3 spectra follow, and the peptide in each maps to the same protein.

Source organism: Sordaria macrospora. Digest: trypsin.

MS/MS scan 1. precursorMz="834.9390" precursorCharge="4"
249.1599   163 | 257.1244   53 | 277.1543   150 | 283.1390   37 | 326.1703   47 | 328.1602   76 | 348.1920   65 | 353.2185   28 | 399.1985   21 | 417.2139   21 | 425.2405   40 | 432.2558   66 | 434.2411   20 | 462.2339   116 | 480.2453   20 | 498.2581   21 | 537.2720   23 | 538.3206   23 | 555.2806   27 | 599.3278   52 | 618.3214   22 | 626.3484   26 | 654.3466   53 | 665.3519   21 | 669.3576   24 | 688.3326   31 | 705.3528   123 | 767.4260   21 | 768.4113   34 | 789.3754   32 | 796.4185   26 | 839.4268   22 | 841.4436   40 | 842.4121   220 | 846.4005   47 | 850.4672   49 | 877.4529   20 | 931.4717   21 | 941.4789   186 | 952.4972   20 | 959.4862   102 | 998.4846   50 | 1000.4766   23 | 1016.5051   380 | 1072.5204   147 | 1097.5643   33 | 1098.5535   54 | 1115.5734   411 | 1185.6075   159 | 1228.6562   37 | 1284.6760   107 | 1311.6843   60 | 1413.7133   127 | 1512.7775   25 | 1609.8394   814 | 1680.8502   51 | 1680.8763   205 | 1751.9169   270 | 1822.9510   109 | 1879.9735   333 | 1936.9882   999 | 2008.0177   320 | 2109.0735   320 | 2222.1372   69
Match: YLANPETGLGVLTAGGAAAPVEVLMVHSADREK, 99%
Assignments:
432.2558 y3
618.3214 y5
705.3528 y6
842.4121 y7
941.4789 y8
1072.5204 y9
1185.6075 y10
1284.6760 y11
1413.7133 y12
1512.7775 y13
1609.8394 y14
1680.8763 y15
1751.9169 y16
1822.9510 y17
1879.9735 y18
1936.9882 y19
2008.0177 y20
2109.0735 y21
2222.1372 y22
277.1543 b2
348.1920 b3
462.2339 b4
688.3326 b6
789.3754 b7
846.4005 b8
959.4862 b9
1016.5051 b10
1115.5734 b11
1228.6562 b12
796.4185 y14-18(2+)
998.4846 b10-18
1097.5643 b11-18
1098.5535 b11-17
1311.6843 b13-18
249.1599 a2
434.2411 a4
257.1244 internal AGGA
283.1390 internal ANP
326.1703 internal PVE
425.2405 internal PVEV
498.2581 internal PETGL
538.3206 internal PVEVL
555.2806 internal PETGLG

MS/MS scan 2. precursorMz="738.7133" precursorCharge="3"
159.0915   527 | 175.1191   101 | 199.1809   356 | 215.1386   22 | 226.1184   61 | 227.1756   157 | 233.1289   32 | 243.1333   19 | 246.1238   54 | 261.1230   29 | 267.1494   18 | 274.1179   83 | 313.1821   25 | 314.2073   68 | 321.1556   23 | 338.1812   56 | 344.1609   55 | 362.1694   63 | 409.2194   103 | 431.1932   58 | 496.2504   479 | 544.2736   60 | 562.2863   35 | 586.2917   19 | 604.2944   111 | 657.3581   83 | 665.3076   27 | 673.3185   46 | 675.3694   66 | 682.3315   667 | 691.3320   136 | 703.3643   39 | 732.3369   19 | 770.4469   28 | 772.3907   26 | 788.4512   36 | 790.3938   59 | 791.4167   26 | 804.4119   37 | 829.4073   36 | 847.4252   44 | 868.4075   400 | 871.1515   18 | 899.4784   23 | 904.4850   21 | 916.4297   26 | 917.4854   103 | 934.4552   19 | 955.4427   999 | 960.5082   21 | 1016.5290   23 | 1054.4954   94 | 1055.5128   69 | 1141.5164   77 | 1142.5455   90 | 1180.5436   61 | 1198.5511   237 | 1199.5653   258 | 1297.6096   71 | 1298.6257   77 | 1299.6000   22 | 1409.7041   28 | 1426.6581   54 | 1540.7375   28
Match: IISPYTLEVGSVSWWSAYR, 99%
Assignments:
175.1191 y1
338.1812 y2
409.2194 y3
496.2504 y4
682.3315 y5
868.4075 y6
955.4427 y7
1054.4954 y8
1198.5511 y10
1297.6096 y11
1426.6581 y12
227.1756 b2
314.2073 b3
675.3694 b6
788.4512 b7
917.4854 b8
321.1556 y2-17
665.3076 y5-17
1180.5436 y10-18
657.3581 b6-18
770.4469 b7-18
899.4784 b8-18
199.1809 a2
215.1386 internal TL
233.1289 internal PY-28
243.1333 internal LE
246.1238 internal SW-28
261.1230 internal PY
274.1179 internal SW
344.1609 internal PYT-18
362.1694 internal PYT
604.2944 internal PYTLE
703.3643 internal PYTLEV
159.0915 immonium W

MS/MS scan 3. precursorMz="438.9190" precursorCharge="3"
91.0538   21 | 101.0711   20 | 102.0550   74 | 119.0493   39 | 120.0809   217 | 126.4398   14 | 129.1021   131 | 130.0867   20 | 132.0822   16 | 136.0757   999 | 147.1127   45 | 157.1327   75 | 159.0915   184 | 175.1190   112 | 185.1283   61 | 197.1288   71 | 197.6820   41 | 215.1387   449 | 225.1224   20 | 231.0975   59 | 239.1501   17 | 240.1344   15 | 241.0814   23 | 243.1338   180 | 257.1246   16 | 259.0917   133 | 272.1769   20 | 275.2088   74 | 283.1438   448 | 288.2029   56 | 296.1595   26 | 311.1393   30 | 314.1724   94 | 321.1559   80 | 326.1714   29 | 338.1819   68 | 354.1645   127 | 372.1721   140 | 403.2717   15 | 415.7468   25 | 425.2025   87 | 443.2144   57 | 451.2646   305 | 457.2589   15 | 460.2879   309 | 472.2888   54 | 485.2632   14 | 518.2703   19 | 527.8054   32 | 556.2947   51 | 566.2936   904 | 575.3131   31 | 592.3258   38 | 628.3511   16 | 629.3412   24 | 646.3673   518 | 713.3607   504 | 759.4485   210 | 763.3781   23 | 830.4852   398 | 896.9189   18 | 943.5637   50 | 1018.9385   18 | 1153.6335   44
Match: LEEIAIWGQKK, 99%
Assignments:
147.1127 y1
275.2088 y2
403.2717 y3
460.2879 y4
646.3673 y5
759.4485 y6
830.4852 y7
415.7468 y7(2+)
943.5637 y8
472.2888 y8(2+)
243.1338 b2
372.1721 b3
485.2632 b4
556.2947 b5
129.1021 y1-18
130.0867 y1-17
629.3412 y5-17
527.8054 y9-18(2+)
592.3258 y10-18(2+)
225.1224 b2-18
354.1645 b3-18
215.1387 a2
296.1595 internal EIA-18
314.1724 internal EIA
443.2144 internal EEIA
101.0711 immonium Q
102.0550 immonium E
159.0915 immonium W

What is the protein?
Phenol 2-monooxygenase (SMACR_03046, A0A8S8ZU06).

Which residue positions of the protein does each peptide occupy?
LEEIAIWGQKK (74-84), IISPYTLEVGSVSWWSAYR (292-310), YLANPETGLGVLTAGGAAAPVEVLMVHSADREK (512-544).

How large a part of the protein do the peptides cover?
63 of its 628 residues (10%).